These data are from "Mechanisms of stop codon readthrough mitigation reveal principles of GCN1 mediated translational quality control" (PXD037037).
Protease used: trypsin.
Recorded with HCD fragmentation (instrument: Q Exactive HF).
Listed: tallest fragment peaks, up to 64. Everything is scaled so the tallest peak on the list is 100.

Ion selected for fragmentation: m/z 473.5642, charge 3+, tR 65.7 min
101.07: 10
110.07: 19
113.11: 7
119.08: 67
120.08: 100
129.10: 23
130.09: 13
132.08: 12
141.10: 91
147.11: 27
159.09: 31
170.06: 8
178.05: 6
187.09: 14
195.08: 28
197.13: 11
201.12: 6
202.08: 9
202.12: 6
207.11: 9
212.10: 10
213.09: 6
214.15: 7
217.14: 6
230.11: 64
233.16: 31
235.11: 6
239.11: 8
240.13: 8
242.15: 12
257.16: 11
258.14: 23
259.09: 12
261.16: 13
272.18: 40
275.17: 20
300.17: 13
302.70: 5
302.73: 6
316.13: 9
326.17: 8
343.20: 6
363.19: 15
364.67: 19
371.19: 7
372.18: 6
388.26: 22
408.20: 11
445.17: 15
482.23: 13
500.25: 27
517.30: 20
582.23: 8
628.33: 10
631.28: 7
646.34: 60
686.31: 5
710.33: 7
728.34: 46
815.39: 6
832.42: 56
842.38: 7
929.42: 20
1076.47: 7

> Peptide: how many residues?
Its length is 12 residues.

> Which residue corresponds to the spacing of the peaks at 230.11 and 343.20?
The residue mass of leucine or isoleucine (L/I) is 113.08, which matches the gap of 113.09.

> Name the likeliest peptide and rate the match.
TQIFSNPMHTDK
Probability: 0.99

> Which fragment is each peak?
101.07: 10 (immonium Q)
110.07: 19 (immonium H)
113.11: 7 (?)
119.08: 67 (?)
120.08: 100 (immonium F)
129.10: 23 (y1-H2O)
130.09: 13 (y1-NH3)
132.08: 12 (?)
141.10: 91 (?)
147.11: 27 (y1)
159.09: 31 (?)
170.06: 8 (?)
178.05: 6 (?)
187.09: 14 (?)
195.08: 28 (?)
197.13: 11 (?)
201.12: 6 (?)
202.08: 9 (?)
202.12: 6 (a2)
207.11: 9 (?)
212.10: 10 (b2-H2O)
213.09: 6 (b2-NH3)
214.15: 7 (?)
217.14: 6 (?)
230.11: 64 (b2)
233.16: 31 (?)
235.11: 6 (?)
239.11: 8 (?)
240.13: 8 (?)
242.15: 12 (?)
257.16: 11 (?)
258.14: 23 (?)
259.09: 12 (?)
261.16: 13 (?)
272.18: 40 (?)
275.17: 20 (?)
300.17: 13 (?)
302.70: 5 (?)
302.73: 6 (?)
316.13: 9 (?)
326.17: 8 (b3-NH3)
343.20: 6 (b3)
363.19: 15 (y3)
364.67: 19 (y6 2+)
371.19: 7 (?)
372.18: 6 (?)
388.26: 22 (?)
408.20: 11 (?)
445.17: 15 (?)
482.23: 13 (y4-H2O)
500.25: 27 (y4)
517.30: 20 (?)
582.23: 8 (int PMHTD)
628.33: 10 (?)
631.28: 7 (y5)
646.34: 60 (?)
686.31: 5 (?)
710.33: 7 (y6-H2O)
728.34: 46 (y6)
815.39: 6 (?)
832.42: 56 (?)
842.38: 7 (y7)
929.42: 20 (y8)
1076.47: 7 (y9)

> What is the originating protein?
IgGFc_binding domain-containing protein (dod-19, O61874, Caenorhabditis elegans), residues 191 to 202; the same sequence is also encoded elsewhere (other genes: 3).

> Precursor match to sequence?
The calculated m/z equals 473.5626; accordingly, the error equals +3.4 ppm.

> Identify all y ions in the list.
y1, y3, y4, y5, y6, y7, y8 and y9.